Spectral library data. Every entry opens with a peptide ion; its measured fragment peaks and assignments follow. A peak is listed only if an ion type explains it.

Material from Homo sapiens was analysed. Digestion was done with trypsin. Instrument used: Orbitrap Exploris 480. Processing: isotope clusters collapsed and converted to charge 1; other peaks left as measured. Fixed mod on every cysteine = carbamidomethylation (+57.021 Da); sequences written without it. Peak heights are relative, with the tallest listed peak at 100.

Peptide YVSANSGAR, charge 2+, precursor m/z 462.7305
131.08	1	internal SA-CO
136.08	70	imm Y
158.09	1	y1-NH3
159.08	1	internal SA
175.12	5	y1
187.11	6	internal VS
235.14	50	a2
263.14	9	b2
303.18	1	y3
332.16	2	b3-H2O
350.17	5	b3
373.18	2	y4-NH3
390.21	3	y4
487.23	2	y5-NH3
504.25	7	y5
575.29	8	y6
644.31	2	y7-H2O
645.30	4	y7-NH3
662.32	100	y7
743.38	1	y8-H2O
761.39	12	y8
P(correct): 99%